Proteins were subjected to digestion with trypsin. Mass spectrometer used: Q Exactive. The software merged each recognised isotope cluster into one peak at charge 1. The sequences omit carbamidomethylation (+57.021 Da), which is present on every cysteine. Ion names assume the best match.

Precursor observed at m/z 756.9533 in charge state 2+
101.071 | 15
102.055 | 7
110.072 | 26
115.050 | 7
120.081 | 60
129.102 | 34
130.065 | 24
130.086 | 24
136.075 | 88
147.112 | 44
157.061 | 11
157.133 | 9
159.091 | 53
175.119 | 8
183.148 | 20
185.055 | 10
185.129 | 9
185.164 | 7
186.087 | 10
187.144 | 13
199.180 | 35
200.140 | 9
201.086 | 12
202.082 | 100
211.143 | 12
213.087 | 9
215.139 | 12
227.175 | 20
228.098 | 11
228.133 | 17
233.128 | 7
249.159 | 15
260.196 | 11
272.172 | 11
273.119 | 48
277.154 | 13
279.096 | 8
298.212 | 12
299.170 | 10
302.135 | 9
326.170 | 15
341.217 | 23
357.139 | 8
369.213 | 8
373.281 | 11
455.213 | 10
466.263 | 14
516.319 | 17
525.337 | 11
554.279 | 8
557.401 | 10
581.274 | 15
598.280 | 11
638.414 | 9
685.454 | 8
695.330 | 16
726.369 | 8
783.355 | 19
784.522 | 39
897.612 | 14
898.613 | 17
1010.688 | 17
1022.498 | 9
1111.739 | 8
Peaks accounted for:
147.112 y1 +K
260.196 y2 +I
373.281 y3 +L
557.401 y5 +AL
685.454 y6 +Q
784.522 y7 +V
897.612 y8 +I
1010.688 y9 +L
1111.739 y10 +T
202.082 b2 +SN
273.119 b3 +A
129.102 y1-H2O
130.086 y1-NH3
185.055 b2-NH3
598.280 b6-H2O
298.212 int ALL
299.170 int VQA
302.135 int AET
341.217 int IVQ
101.071 imm Q
102.055 imm E
Ranking: {"SNAETLIVQALLIK": "almost certain, 99%"}
Modifications: none | Elemental formula: C68H121N17O21 | Calculated monoisotopic mass: 1511.8923 Da | Error: -0.2 ppm | Matched intensity: 39% | Bonds covered: 11 of 13 | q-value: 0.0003